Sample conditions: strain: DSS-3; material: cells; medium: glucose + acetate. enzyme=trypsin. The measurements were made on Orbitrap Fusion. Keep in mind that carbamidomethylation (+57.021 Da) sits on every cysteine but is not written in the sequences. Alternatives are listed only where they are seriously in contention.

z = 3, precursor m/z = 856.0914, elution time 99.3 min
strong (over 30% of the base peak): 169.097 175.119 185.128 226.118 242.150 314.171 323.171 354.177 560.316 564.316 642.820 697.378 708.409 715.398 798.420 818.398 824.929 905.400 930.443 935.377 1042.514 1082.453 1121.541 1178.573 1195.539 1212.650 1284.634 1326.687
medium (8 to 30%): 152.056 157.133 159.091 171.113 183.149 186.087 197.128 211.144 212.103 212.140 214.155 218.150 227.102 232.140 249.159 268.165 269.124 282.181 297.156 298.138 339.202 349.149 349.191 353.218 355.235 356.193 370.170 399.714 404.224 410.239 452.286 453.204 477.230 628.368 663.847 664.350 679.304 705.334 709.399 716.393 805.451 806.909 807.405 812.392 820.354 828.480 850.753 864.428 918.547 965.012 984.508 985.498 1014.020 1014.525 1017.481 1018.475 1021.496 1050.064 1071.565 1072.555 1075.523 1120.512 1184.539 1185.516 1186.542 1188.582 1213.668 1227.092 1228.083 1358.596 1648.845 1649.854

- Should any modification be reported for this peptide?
  Modifications to report: none.

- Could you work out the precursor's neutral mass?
  2565.252 Da, i.e. (m/z − 1.00728) × 3.

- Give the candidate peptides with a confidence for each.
  IPNGTGGLEDRMPMLWTHGVATGR
Assignment confidence: secure

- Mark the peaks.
  175.119	y1+
232.140	y2+
404.224	y4+
560.316	y6+
697.378	y7+
349.191	y7++
798.420	y8+
399.714	y8++
984.508	y9+
806.909	y14++
864.428	y15++
985.498	y17++
1014.020	y18++
1042.514	y19++
1121.541	y21++
1178.573	y22++
1227.092	y23++
818.398	y23+++
211.144	b2+
183.149	a2+
159.091	imm W
807.405	y14++ isotope
1014.525	y18++ isotope